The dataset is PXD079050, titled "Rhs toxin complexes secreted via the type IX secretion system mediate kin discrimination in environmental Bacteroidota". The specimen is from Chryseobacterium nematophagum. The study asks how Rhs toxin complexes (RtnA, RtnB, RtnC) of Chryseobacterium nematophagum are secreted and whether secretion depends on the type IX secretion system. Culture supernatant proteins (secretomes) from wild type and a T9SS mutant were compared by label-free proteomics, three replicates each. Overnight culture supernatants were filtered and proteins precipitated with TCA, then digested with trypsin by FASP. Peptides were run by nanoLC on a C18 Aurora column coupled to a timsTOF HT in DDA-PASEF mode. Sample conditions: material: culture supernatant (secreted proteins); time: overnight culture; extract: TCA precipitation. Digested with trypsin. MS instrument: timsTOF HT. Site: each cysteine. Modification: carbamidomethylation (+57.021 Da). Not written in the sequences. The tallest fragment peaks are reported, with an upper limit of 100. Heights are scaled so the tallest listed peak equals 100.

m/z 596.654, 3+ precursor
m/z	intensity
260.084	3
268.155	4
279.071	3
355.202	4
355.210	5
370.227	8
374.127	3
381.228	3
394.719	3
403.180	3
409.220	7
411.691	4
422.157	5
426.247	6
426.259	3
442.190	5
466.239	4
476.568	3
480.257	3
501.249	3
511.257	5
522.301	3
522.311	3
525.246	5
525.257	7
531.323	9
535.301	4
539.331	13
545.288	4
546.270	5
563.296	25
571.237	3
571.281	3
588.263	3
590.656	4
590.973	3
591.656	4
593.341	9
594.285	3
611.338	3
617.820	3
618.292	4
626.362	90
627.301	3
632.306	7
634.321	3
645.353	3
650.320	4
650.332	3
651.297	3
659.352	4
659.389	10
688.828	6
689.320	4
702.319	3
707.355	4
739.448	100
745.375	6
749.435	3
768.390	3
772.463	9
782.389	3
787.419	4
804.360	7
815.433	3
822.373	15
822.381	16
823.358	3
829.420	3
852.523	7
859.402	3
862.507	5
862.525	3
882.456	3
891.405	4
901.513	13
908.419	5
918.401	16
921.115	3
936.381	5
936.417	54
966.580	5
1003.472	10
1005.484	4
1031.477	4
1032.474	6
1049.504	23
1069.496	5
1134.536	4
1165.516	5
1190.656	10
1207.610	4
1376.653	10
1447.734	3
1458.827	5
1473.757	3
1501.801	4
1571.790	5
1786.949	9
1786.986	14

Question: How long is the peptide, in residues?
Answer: Length: 17 residues.

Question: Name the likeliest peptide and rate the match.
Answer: PHTNISGDNIISLAHAK, 98%

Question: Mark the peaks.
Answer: 355.210 (y3), 370.227 (y7++), 403.180 (b8-NH3++), 409.220 (y4-NH3), 411.691 (b8++), 426.247 (y4), 466.239 (internal HTNI), 522.301 (y5-NH3), 525.257 (b10++), 535.301 (a5), 539.331 (y5), 545.288 (b5-H2O), 546.270 (b5-NH3), 563.296 (b5), 590.656 (precursor-H2O+++), 590.973 (precursor-NH3+++), 626.362 (y6), 650.320 (b6), 707.355 (b7), 739.448 (y7), 804.360 (b8-H2O), 822.373 (b8), 852.523 (y8), 908.419 (a9), 918.401 (b9-H2O), 936.417 (b9), 966.580 (y9), 1032.474 (b10-NH3), 1049.504 (b10)
Likely co-fragmented peptide: YEELQVTVGR, charge 2, m/z 597.31; its peaks: 422.157 (b3), 531.323 (y5), 659.389 (y6), 901.513 (y8)